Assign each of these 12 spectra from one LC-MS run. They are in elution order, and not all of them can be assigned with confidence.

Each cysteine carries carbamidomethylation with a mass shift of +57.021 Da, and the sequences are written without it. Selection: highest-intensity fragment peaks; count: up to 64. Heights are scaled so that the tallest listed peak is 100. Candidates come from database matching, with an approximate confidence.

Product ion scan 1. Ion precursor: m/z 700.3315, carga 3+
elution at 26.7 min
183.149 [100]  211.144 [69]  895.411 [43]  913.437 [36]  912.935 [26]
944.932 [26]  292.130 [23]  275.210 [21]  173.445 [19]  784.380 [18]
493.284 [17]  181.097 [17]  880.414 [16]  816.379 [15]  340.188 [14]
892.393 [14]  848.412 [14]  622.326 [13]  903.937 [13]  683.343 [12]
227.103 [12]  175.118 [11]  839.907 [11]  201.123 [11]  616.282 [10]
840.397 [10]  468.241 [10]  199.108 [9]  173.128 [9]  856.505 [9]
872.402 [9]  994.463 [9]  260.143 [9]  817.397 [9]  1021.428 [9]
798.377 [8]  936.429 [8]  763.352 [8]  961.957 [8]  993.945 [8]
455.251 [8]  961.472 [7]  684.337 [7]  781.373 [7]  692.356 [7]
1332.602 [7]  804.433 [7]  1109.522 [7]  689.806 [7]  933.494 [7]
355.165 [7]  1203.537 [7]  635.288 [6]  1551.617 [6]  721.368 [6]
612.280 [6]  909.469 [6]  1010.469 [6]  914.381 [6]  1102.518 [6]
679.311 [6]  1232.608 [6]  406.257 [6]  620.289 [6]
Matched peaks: 275.21 is y2+ | 406.26 is y3+ | 493.28 is y4+ | 622.33 is y5+ | 816.38 is y13++ | 880.41 is y14++ | 944.93 is y15++ | 211.14 is b2+ | 340.19 is b3+ | 468.24 is b4+ | 1102.52 is b9+ | 616.28 is b10++ | 689.81 is b11++ | 804.43 is y7-CH4SO+ | 784.38 is y13-CH4SO++ | 848.41 is y14-CH4SO++ | 912.94 is y15-CH4SO++ | 936.43 is y15-NH3++ | 183.15 is a2+ | 913.44 is y15-CH4SO++ isotope
Best match: (+26)-LAEQAERYDEM(ox)VESMKK (85%); alternatively none of these (15%)
Backbone bonds with an ion: 10 of 16
Protein match: 14-3-3 protein epsilon (Ywhae, P62259)
Residues the ladder does not order: L1-A2, A5-D9

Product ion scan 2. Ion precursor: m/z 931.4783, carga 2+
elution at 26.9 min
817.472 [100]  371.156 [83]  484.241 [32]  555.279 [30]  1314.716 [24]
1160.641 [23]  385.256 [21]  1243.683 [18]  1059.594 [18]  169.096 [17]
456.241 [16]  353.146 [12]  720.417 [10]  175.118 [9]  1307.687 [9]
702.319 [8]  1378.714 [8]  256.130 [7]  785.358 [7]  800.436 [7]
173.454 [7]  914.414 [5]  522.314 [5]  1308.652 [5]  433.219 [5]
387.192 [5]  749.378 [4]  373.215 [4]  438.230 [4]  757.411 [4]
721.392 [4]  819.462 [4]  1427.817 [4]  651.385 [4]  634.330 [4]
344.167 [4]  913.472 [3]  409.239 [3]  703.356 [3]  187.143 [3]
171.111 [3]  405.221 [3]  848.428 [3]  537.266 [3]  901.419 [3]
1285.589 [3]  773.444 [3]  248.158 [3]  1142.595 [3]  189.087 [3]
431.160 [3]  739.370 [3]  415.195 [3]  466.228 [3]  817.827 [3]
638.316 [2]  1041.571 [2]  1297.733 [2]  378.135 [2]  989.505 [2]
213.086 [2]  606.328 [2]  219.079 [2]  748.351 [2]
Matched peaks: 175.12 is y1+ | 385.26 is y3+ | 522.31 is y4+ | 720.42 is y6+ | 817.47 is y7+ | 1059.59 is y9+ | 1160.64 is y10+ | 1307.69 is y11+ | 1378.71 is y12+ | 169.10 is b2+ | 256.13 is b3+ | 371.16 is b4+ | 484.24 is b5+ | 555.28 is b6+ | 702.32 is b7+ | 800.44 is y7-NH3+ | 1243.68 is y11-CH4SO+ | 1314.72 is y12-CH4SO+ | 353.15 is b4-H2O+ | 466.23 is b5-H2O+ | 537.27 is b6-H2O+ | 638.32 is b7-CH4SO+ | 785.36 is b8-H2O+ | 219.08 is internal AM(ox) | 378.14 is internal M(ox)TE | 433.22 is internal PPTH
Best match: (+26)-AASDIAM(ox)TELPPTHPIR (90%)
Backbone bonds with an ion: 12 of 16
Protein match: 14-3-3 protein epsilon (Ywhae, P62259)
Residues the ladder does not order: A1-A2, E9-L10, P12-T13, P15-I16

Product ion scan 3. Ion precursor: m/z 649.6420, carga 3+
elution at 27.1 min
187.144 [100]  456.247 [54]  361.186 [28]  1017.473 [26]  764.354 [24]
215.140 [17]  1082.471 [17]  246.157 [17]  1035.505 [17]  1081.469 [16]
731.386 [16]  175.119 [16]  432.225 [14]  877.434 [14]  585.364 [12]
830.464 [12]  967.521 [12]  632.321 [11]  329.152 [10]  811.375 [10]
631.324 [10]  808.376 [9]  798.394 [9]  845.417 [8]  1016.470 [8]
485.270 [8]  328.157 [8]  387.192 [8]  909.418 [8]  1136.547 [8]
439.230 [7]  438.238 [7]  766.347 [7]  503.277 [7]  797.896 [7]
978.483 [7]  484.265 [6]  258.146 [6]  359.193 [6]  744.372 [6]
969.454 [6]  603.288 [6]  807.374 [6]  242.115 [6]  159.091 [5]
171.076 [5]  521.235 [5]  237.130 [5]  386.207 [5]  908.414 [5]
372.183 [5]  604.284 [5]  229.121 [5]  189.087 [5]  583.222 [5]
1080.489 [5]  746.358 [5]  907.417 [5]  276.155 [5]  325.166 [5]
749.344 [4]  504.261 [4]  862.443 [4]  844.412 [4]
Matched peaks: 325.17 is y4++ | 764.35 is y5+ | 877.43 is y6+ | 978.48 is y7+ | 1035.51 is y8+ | 1136.55 is y9+ | 372.18 is b4+ | 485.27 is b5+ | 811.38 is b7+ | 969.45 is b9+ | 159.09 is imm W
Best match: KGADIM(diox)YTGTLDCWRK (90%)
Formula: C83H131N23O27S2
Backbone bonds with an ion: 8 of 15
Protein match: ADP/ATP translocase 1 (Slc25a4, P48962)
Residues the ladder does not order: K1-D4, M6-Y7, C13-K16

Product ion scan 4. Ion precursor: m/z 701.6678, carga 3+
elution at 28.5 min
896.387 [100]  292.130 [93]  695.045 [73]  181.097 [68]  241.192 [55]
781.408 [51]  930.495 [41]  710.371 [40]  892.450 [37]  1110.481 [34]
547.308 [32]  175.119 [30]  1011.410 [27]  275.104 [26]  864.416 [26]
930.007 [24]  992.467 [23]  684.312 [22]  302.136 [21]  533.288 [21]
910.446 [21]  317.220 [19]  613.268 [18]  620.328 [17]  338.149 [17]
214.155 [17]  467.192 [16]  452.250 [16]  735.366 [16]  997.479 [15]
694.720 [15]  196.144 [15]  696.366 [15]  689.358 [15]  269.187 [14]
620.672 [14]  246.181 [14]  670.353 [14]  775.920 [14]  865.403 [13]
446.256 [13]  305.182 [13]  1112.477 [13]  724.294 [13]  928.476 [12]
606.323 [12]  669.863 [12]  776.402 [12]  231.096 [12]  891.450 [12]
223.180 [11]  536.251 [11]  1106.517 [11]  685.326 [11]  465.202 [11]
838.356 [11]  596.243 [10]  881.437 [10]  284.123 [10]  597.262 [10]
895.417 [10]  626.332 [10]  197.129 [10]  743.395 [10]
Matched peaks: 246.18 is y2+ | 317.22 is y3+ | 446.26 is y4+ | 547.31 is y5+ | 710.37 is y6+ | 781.41 is y7+ | 910.45 is y8+ | 997.48 is y9+ | 269.19 is b2+ | 606.32 is b5+ | 735.37 is b6+ | 864.42 is b7+ | 992.47 is b8+ | 1106.52 is b9+ | 892.45 is y8-H2O+ | 241.19 is a2+ | 284.12 is internal TEA-H2O | 302.14 is internal TEA
Best match: (ac)-LLEAHEEQNSEAYTEAVK (80%); alternatively none of these (20%)

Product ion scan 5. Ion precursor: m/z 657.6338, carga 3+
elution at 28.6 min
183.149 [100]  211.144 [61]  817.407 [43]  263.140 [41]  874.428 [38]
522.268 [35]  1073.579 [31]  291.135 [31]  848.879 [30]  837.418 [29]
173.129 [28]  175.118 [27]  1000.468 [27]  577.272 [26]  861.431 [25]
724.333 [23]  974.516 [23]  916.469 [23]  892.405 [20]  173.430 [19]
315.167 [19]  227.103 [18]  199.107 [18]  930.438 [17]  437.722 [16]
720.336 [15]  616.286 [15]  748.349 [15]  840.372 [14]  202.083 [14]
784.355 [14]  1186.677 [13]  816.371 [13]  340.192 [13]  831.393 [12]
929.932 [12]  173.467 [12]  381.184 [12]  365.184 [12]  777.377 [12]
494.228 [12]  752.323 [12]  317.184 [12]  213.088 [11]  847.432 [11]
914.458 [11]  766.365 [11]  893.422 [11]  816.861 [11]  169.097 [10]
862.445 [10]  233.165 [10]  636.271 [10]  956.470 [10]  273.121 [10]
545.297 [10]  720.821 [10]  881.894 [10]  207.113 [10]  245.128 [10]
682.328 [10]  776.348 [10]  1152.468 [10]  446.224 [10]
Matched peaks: 365.18 is y3+ | 494.23 is y4+ | 752.32 is y12++ | 816.37 is y13++ | 211.14 is b2+ | 340.19 is b3+ | 616.29 is b10++ | 784.36 is y13-CH4SO++ | 183.15 is a2+
Best match: (+26)-LAEQAERYDEM(ox)VESMK (35%); alternatively none of these (65%)

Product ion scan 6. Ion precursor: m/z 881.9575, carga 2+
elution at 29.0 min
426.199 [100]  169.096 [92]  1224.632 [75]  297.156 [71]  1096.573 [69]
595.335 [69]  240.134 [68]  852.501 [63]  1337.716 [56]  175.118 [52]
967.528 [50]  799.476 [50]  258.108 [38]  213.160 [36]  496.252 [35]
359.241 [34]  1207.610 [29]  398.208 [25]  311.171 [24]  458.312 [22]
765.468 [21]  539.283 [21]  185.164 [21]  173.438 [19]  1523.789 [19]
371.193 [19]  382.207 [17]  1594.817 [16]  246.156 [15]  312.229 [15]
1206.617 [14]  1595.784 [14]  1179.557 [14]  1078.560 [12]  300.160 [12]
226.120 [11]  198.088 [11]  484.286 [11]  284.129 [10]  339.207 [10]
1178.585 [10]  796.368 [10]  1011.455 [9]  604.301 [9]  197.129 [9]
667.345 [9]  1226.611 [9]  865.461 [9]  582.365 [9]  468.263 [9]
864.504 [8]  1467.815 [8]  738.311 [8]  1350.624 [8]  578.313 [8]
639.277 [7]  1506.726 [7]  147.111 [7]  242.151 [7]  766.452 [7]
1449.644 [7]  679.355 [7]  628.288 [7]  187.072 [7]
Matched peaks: 175.12 is y1+ | 246.16 is y2+ | 359.24 is y3+ | 458.31 is y4+ | 765.47 is y7+ | 852.50 is y8+ | 967.53 is y9+ | 1096.57 is y10+ | 1224.63 is y11+ | 1337.72 is y12+ | 1523.79 is y14+ | 1594.82 is y15+ | 169.10 is b2+ | 240.13 is b3+ | 297.16 is b4+ | 426.20 is b5+ | 539.28 is b6+ | 667.35 is b7+ | 1078.56 is y10-H2O+ | 1206.62 is y11-H2O+ | 1207.61 is y11-NH3+ | 604.30 is y11-NH3++ | 185.16 is internal VL-CO | 187.07 is internal GE | 213.16 is internal VL | 242.15 is internal LQ | 258.11 is internal QE | 371.19 is internal ELQ
Best match: (+26)-AAAGELQEDSGLHVLAR (90%)
Backbone bonds with an ion: 13 of 16
Protein match: EF hand domain containing 2 (Efhd2, Q8C845)
Residues the ladder does not order: A1-A2, G11-H13

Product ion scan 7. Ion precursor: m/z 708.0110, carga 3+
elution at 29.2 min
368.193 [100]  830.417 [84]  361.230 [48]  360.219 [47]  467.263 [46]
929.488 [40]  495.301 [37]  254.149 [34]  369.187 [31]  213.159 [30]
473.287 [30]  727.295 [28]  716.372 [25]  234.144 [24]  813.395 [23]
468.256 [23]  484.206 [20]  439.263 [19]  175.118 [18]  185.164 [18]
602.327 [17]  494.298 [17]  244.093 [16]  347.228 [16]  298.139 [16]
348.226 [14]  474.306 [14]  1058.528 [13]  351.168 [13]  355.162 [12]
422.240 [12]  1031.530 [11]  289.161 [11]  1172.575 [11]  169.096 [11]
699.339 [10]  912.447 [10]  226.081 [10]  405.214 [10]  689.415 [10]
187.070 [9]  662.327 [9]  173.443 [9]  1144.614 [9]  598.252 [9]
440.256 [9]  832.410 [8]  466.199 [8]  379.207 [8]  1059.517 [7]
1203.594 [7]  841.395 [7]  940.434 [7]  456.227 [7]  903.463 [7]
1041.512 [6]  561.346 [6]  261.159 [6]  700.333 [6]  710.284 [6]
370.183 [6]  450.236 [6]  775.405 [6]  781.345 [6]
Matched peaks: 175.12 is y1+ | 289.16 is y2+ | 473.29 is y4+ | 602.33 is y5+ | 716.37 is y6+ | 830.42 is y7+ | 929.49 is y8+ | 1058.53 is y9+ | 1172.58 is y10+ | 254.15 is b2+ | 368.19 is b3+ | 467.26 is b4+ | 699.34 is y6-NH3+ | 813.40 is y7-NH3+ | 912.45 is y8-NH3+ | 1041.51 is y9-NH3+ | 351.17 is b3-NH3+ | 450.24 is b4-NH3+ | 169.10 is internal PA | 187.07 is internal EG | 226.08 is internal EN-H2O | 244.09 is internal EN | 298.14 is internal PAE | 355.16 is internal PAEG | 484.21 is internal PAEGE | 598.25 is internal PAEGEN
Best match: (+26)-INNVPAEGENEVNNELANR (85%); alternatively none of these (15%)
Backbone bonds with an ion: 12 of 18
Protein match: CYFIP-related Rac1 interactor B (Cyrib, Q921M7)
Residues the ladder does not order: I1-N2, P5-E9, L16-A17

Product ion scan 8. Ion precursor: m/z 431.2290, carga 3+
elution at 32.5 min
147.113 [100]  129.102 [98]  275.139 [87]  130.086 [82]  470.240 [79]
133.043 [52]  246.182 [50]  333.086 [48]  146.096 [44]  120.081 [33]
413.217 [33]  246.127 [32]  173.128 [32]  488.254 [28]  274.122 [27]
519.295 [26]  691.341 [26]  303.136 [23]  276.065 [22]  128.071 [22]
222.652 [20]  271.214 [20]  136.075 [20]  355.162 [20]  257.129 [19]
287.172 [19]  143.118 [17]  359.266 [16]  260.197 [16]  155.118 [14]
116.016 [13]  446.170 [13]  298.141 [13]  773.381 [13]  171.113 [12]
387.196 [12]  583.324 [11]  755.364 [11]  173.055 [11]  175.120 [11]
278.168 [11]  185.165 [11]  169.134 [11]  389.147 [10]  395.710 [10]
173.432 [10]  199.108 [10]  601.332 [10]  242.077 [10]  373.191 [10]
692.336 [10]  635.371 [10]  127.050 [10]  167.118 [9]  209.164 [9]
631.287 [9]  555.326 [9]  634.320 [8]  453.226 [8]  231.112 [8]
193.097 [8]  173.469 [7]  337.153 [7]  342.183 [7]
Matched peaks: 147.11 is y1+ | 246.18 is y2+ | 359.27 is y3+ | 519.30 is y4+ | 634.32 is y5+ | 691.34 is y6+ | 303.14 is b2+ | 488.25 is b4+ | 601.33 is b5+ | 773.38 is b7+ | 387.20 is b7++ | 129.10 is y1-H2O+ | 130.09 is y1-NH3+ | 413.22 is b3-H2O+ | 470.24 is b4-H2O+ | 583.32 is b5-H2O+ | 755.36 is b7-H2O+ | 128.07 is a1+ | 275.14 is a2+ | 143.12 is internal GL-CO | 171.11 is internal GL | 173.06 is internal GD | 246.13 is internal CL-CO | 274.12 is internal CL | 276.07 is internal DC | 333.09 is internal GDC | 373.19 is internal CLV | 389.15 is internal DCL | 446.17 is internal LGDC | 120.08 is imm F | 133.04 is imm C(cam)
Best match: (+26)-EFKGLGDCLVK (85%); alternatively none of these (15%)
Backbone bonds with an ion: 8 of 10
Protein match: ADP/ATP translocase 2 (Slc25a5, P51881)
Residues the ladder does not order: E1-F2, K3-G4

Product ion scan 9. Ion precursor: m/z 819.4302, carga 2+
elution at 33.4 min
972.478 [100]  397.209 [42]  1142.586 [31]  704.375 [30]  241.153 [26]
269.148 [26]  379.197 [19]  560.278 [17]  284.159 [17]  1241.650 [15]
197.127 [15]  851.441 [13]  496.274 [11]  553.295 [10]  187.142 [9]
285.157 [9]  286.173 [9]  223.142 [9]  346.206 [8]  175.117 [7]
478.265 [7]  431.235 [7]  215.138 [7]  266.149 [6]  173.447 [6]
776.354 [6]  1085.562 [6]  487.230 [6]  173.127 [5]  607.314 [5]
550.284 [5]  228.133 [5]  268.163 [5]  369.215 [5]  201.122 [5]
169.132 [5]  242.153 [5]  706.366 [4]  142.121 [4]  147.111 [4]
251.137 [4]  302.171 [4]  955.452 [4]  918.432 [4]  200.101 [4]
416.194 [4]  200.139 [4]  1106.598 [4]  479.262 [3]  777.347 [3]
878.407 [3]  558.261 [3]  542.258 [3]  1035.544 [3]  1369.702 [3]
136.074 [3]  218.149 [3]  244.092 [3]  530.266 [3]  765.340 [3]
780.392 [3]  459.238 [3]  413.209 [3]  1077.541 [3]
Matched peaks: 175.12 is y1+ | 431.24 is y4+ | 560.28 is y5+ | 776.35 is y7+ | 972.48 is y9+ | 1085.56 is y10+ | 1142.59 is y11+ | 1241.65 is y12+ | 1369.70 is y13+ | 269.15 is b2+ | 397.21 is b3+ | 496.27 is b4+ | 553.30 is b5+ | 542.26 is y5-H2O+ | 955.45 is y9-NH3+ | 251.14 is b2-H2O+ | 379.20 is b3-H2O+ | 478.27 is b4-H2O+ | 241.15 is a2+ | 369.22 is a3+ | 169.13 is internal PV-CO | 173.13 is internal VT-CO | 197.13 is internal PV | 200.14 is internal QV-CO | 201.12 is internal VT | 228.13 is internal QV | 285.16 is internal QVG
Best match: (+26)-ELQVGIPVTDEAGQR (90%)
Backbone bonds with an ion: 9 of 14
Protein match: Sideroflexin-3 (Sfxn3, Q91V61)
Residues the ladder does not order: E1-L2, P7-V8, T9-D10, A12-Q14

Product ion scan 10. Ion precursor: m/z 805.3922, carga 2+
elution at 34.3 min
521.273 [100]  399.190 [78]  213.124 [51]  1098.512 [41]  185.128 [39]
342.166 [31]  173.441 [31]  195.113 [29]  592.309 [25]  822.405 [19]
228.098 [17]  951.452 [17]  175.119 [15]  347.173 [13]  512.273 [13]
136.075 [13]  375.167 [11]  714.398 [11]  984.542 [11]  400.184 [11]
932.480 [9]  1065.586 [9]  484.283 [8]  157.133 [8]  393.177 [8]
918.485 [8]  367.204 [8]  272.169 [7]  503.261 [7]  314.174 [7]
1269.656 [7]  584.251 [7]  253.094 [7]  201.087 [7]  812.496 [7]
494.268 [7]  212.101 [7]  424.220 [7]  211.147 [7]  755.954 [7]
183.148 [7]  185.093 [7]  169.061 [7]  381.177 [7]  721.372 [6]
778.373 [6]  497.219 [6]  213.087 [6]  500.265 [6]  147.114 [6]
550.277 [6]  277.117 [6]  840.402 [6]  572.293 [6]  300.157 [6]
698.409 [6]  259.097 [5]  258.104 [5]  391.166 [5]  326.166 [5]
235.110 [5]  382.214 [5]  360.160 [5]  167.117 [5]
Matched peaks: 147.11 is y1+ | 424.22 is y4+ | 521.27 is y5+ | 592.31 is y6+ | 822.41 is y8+ | 951.45 is y9+ | 1098.51 is y10+ | 213.12 is b2+ | 342.17 is b3+ | 399.19 is b4+ | 512.27 is b5+ | 195.11 is b2-H2O+ | 381.18 is b4-H2O+ | 494.27 is b5-H2O+ | 185.13 is a2+ | 314.17 is a3+ | 201.09 is internal AE | 277.12 is internal FE | 300.16 is internal EGI | 375.17 is internal PGGY | 136.08 is imm Y
Best match: (ac)-VAEGIFETEAPGGYK (85%); alternatively none of these (15%)
Formula: C73H108N16O25
Backbone bonds with an ion: 10 of 14
Protein match: Glyoxalase domain-containing protein 4 (Glod4, Q9CPV4)
Residues the ladder does not order: V1-A2, T8-E9, G12-Y14

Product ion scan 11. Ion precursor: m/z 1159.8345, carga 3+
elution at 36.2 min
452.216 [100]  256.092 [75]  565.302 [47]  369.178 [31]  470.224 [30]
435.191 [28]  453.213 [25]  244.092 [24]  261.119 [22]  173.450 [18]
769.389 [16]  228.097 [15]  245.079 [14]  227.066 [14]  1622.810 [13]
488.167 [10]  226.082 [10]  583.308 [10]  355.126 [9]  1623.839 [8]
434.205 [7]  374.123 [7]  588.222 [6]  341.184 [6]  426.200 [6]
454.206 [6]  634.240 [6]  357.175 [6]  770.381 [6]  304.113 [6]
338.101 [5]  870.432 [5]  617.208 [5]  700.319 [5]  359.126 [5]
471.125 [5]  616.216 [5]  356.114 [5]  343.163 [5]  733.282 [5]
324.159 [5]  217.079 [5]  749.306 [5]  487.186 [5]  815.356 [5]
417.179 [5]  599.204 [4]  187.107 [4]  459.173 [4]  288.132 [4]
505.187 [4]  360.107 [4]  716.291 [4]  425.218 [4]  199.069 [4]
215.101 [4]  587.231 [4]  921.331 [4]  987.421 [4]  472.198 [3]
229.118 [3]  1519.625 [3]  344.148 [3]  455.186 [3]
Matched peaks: 261.12 is y2+ | 505.19 is y4+ | 634.24 is y5+ | 256.09 is b2+ | 369.18 is b3+ | 470.22 is b4+ | 583.31 is b5+ | 769.39 is b6+ | 870.43 is b7+ | 244.09 is y2-NH3+ | 487.19 is y4-H2O+ | 488.17 is y4-NH3+ | 616.22 is y5-H2O+ | 617.21 is y5-NH3+ | 700.32 is y12-H2O++ | 452.22 is b4-H2O+ | 565.30 is b5-H2O+ | 228.10 is a2+ | 341.18 is a3+ | 187.11 is internal DV-CO | 215.10 is internal DV | 227.07 is internal ED-H2O | 229.12 is internal VE | 245.08 is internal ED | 288.13 is internal WT | 304.11 is internal TSD | 343.16 is internal QDV | 357.18 is internal LQD | 459.17 is internal DVED
Best match: (+26)-DNLTLWTSDMQGDGEEQNKEALQDVEDENQ (40%); alternatively none of these (60%)

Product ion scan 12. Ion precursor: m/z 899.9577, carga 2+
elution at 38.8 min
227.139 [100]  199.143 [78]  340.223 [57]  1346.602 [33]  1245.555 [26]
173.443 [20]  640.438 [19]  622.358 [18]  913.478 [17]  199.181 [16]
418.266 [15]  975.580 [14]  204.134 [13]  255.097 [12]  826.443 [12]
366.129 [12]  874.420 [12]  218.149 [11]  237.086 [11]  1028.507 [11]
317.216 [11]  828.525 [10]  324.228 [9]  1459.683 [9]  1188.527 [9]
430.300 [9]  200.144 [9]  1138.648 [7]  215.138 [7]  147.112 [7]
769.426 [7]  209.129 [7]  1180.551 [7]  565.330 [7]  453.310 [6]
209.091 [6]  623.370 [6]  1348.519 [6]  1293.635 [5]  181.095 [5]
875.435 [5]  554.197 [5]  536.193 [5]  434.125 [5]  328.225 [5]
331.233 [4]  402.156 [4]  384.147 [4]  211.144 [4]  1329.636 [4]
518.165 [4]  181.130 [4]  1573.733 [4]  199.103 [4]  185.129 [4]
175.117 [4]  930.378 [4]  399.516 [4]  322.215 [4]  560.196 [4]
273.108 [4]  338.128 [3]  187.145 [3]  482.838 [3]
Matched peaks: 147.11 is y1+ | 218.15 is y2+ | 331.23 is y3+ | 418.27 is y4+ | 565.33 is y5+ | 622.36 is y6+ | 769.43 is y7+ | 826.44 is y8+ | 913.48 is y9+ | 1028.51 is y10+ | 1188.53 is y11+ | 1245.56 is y12+ | 1346.60 is y13+ | 1459.68 is y14+ | 227.14 is b2+ | 340.22 is b3+ | 453.31 is b4+ | 209.13 is b2-H2O+ | 322.22 is b3-H2O+ | 199.14 is a2+ | 185.13 is internal LA | 187.15 is internal IT-CO | 215.14 is internal IT | 328.23 is internal LIT | 200.14 is a2+ isotope
Best match: (ac)-AILITGCDSGFGFSLAK (85%); alternatively none of these (15%)
Formula: C81H127N19O25S
Backbone bonds with an ion: 15 of 16
Protein match: D-beta-hydroxybutyrate dehydrogenase, mitochondrial (Bdh1, Q80XN0)
Residues the ladder does not order: A1-I2

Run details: The material is from Mus musculus. Protease: trypsin. Mass spectrometer: Orbitrap Fusion. Fragmentation method: HCD.